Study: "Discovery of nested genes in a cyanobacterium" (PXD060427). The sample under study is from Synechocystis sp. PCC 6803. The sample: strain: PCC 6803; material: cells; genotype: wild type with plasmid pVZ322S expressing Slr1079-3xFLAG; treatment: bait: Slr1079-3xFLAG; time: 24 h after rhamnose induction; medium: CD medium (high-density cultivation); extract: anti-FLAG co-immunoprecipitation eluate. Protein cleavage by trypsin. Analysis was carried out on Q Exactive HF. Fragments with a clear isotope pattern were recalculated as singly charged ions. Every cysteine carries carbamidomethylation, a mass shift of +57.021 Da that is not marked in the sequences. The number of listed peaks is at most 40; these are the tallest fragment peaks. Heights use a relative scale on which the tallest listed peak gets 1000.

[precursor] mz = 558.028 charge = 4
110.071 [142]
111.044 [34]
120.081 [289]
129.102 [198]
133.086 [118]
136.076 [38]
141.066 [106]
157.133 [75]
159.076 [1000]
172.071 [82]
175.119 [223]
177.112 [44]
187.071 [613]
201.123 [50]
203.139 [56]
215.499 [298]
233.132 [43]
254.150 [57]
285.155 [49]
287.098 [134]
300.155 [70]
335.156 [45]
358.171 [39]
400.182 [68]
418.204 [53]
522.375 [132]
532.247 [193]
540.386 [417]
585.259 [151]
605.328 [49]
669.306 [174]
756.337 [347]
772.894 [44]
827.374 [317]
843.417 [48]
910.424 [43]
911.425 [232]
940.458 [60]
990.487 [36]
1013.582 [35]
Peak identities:
175.119 → y(1)
418.204 → y(4)
532.247 → y(5)
669.306 → y(6)
335.156 → y(6)++
756.337 → y(7)
827.374 → y(8)
940.458 → y(9)
772.894 → y(14)++
187.071 → b(2)
300.155 → b(3)
159.076 → a(2)
172.071 → GN internal
201.123 → VT internal
285.155 → LGN internal
287.098 → GND internal
400.182 → LGND internal
110.071 → Imm-H
120.081 → Imm-F
Best candidate: DALGNDVKVTEFLASHNAGDR [0.99]
Chemical formula: C94H149N29O34 | Theoretical neutral mass: 2228.0822 Da | Explained intensity: 64% | Bonds covered: 10 of 20 | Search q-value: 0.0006 | Protein: Cytochrome b6-f complex iron-sulfur subunit 2 (petC2, P26290) | Location: 58-78 | Order not fixed by the main ion series: D1-A2, G4-V7, K8-F12, A18-D20